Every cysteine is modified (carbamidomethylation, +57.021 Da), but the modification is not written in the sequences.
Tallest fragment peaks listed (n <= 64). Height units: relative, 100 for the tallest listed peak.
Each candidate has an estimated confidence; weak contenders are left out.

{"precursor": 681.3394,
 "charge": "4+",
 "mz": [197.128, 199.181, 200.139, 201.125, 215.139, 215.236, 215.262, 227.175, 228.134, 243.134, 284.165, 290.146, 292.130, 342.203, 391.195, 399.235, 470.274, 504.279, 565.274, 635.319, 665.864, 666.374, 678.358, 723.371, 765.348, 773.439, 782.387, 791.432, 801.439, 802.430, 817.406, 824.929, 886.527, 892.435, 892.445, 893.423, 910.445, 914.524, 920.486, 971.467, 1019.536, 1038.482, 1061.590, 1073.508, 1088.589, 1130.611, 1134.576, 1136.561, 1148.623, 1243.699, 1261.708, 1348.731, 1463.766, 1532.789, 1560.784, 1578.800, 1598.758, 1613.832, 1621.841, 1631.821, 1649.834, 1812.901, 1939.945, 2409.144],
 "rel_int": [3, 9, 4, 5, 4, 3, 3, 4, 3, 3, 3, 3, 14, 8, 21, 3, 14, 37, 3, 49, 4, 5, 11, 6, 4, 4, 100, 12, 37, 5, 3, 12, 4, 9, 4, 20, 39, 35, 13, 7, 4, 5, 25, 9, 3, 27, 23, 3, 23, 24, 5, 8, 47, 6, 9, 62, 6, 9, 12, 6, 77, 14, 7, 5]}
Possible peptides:
1) RIEAPPHIFSISDNAYQFMLTDR via the M+1 peak [medium]
2) RIEAPPHIFSISDN[+0.9840]AYQFMLTDR [very low]
Assigned peaks, assuming the first:
mz,ion
290.146,y2
391.195,y3
504.279,y4
635.319,y5
782.387,y6
910.445,y7
1073.508,y8
399.235,b3
470.274,b4
284.165,b5^2
801.439,b7
914.524,b8
1061.590,b9
1148.623,b10
1261.708,b11
1348.731,b12
1463.766,b13
824.929,b15^2
892.435,y7-18
893.423,y7-17
1130.611,b10-18
1243.699,b11-18
665.864,b12-18^2
1560.784,b14-17
1631.821,b15-17
773.439,a7
886.527,a8
197.128,int(LT-18)
201.125,int(SI)
215.139,int(LT)
243.134,int(IE)
292.130,int(YQ)

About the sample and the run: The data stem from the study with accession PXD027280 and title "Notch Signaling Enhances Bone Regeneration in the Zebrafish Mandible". Material from Danio rerio was analysed. Conditions of this sample: material: regenerating mandible tissue. The proteins underwent trypsin digestion. The experiment used Q Exactive HF as its mass spectrometer. Fragments with a clear isotope pattern were recalculated as singly charged ions.